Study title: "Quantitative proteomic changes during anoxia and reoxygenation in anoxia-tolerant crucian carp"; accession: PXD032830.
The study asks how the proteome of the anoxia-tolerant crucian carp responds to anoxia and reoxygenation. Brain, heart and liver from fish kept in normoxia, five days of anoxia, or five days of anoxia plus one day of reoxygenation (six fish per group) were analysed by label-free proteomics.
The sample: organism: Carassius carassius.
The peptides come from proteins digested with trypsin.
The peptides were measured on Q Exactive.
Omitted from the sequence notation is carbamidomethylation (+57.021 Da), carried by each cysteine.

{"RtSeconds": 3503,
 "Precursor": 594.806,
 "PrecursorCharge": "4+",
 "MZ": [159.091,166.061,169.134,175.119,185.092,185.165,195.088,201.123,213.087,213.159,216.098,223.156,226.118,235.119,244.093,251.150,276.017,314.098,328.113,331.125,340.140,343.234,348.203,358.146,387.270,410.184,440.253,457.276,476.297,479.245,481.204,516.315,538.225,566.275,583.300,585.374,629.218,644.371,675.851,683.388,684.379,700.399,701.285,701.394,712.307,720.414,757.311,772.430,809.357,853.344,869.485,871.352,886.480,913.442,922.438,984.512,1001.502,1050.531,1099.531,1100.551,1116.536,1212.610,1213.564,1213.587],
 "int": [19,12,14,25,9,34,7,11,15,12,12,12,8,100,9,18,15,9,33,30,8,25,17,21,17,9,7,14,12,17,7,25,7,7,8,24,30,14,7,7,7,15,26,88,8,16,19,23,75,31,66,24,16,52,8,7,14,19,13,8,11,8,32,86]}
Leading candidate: LKPHLMSQDIPDDWDKNPVK [0.99]
Modifications: none
Calculated mass: 2375.1944 Da
Intensity explained: 32%
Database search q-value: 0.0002
Measured neutral mass: 2375.195 Da
Peak identities: y3 at 343.234, y4 at 457.276, y5 at 585.374, y6 at 700.399, y7 at 886.480, y8 at 1001.502, y9 at 1116.536, y10 at 1213.587, b4 at 476.297, b6 at 720.414, b9 at 1050.531, y4-NH3 at 440.253, internal-PDD at 328.113, internal-SQD at 331.125, internal-PHL at 348.203, internal-PHLM at 479.245, internal-PHLMS at 566.275, internal-PDDWD at 629.218, internal-PDDWDK at 757.311, imm(W) at 159.091
Another precursor seems to contribute: IVYGHLDDPAGQEIVR, charge 3, m/z 594.64; its peaks: y1 at 175.119, b2 at 213.159, y3 at 387.270, y4 at 516.315, y5 at 644.371, b6 at 683.388, y6 at 701.394, y7 at 772.430, y8 at 869.485, b8 at 913.442, y9 at 984.512, y10 at 1099.531